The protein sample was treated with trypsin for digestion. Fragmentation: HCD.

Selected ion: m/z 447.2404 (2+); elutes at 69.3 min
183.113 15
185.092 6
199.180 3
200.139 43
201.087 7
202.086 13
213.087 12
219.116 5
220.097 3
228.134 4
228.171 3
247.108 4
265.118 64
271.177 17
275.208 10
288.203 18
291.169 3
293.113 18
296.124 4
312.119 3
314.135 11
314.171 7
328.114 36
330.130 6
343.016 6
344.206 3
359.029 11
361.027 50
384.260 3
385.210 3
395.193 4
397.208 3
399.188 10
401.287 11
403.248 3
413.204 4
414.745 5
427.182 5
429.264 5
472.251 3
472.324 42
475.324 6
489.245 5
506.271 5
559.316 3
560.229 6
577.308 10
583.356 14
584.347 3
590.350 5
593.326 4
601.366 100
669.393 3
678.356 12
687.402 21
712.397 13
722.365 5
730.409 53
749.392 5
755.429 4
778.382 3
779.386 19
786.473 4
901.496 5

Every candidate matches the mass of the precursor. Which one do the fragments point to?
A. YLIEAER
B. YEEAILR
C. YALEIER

Candidate B, YEEAILR.

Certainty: 0.99
Fragment ions: 201.087 = internal-EA, 265.118 = a2, 271.177 = y2-17, 288.203 = y2, 293.113 = b2, 312.119 = internal-EEA-18, 314.171 = internal-EAI, 330.130 = internal-EEA, 384.260 = y3-17, 401.287 = y3, 472.324 = y4, 583.356 = y5-18, 601.366 = y5, 712.397 = y6-18, 730.409 = y6